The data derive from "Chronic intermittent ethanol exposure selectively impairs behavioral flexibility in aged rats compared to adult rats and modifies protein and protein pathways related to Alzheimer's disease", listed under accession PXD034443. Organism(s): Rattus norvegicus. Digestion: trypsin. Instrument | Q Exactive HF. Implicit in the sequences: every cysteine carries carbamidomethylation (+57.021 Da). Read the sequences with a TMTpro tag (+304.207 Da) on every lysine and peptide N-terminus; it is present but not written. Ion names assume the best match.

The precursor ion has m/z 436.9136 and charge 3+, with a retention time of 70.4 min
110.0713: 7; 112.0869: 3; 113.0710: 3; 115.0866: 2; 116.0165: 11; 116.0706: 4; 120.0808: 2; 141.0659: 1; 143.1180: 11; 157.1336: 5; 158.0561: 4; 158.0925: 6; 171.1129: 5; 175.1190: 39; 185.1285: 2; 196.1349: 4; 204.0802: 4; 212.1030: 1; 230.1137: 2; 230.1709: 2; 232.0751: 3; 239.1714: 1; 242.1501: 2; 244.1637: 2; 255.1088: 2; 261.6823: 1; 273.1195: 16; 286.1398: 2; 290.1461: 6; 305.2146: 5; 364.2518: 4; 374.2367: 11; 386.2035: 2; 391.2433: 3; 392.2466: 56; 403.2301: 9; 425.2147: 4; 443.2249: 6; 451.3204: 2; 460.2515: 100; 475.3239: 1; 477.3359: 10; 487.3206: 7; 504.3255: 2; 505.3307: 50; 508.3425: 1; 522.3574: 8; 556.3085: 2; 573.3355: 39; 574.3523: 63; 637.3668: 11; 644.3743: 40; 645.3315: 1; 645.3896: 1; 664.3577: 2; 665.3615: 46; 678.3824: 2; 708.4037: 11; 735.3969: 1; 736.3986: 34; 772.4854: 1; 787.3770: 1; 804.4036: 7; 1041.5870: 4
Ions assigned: Imm-R-NH3 = 112.0869, internal LG-CO = 143.1180, internal AL-CO = 157.1336, y1-NH3 = 158.0925, internal LG = 171.1129, y1 = 175.1190, internal AL = 185.1285, internal CA-CO = 204.0802, internal CA = 232.0751, internal ALG = 242.1501, y2-NH3 = 273.1195, internal GID = 286.1398, y2 = 290.1461, tag ion = 305.2146, a1 = 364.2518, y3-NH3 = 386.2035, b1 = 392.2466, y3 = 403.2301, y4-NH3 = 443.2249, y4 = 460.2515, a2 = 477.3359, b2-H2O = 487.3206, b2 = 505.3307, y5-NH3 = 556.3085, y5 = 573.3355, a3 = 637.3668, y6 = 644.3743, b3 = 665.3615, a4 = 708.4037, b4 = 736.3986, y7-NH3 = 787.3770, y7 = 804.4036
Interpretation: SLCALGIDR, very high
Elemental formula: C49[13C]7H98N14[15N]2O17S | Precursor error: -0.2 ppm | Matched intensity: 78% | Protein: G-protein coupled receptor 37-like 1 (Gpr37l1, Q9QYC5) | Location: 220-228 | Precursor neutral mass: 1307.719 Da | Termini: one end was not made by the enzyme